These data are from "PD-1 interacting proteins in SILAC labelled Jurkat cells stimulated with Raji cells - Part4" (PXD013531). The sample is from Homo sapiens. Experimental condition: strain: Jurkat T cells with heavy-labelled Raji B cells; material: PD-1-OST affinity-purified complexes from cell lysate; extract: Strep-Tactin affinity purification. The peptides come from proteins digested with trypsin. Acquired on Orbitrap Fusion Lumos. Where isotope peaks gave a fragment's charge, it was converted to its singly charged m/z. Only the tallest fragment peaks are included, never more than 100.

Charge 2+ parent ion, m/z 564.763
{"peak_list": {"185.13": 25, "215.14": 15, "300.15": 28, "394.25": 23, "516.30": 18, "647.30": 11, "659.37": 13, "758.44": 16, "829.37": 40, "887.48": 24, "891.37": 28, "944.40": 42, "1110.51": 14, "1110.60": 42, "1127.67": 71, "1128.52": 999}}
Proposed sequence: AR[+10.0083]DEFAEDR[+10.0083] (prob. 0.90)
Modifications: a heavy SILAC label on R2 and a heavy SILAC label on R9
Bond coverage: 4 of 8
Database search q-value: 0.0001
Protein match: Acetyl-CoA carboxylase 2 (ACACB, O00763)
Species: Homo sapiens
Precursor neutral mass: 1127.511 Da
Order not fixed by the main ion series: A1-R2, D3-E4, F5-E7
Fragment annotation: 185.13 y1, 300.15 y2, 647.30 y5, 829.37 b7, 891.37 y7, 944.40 b8, 1128.52 p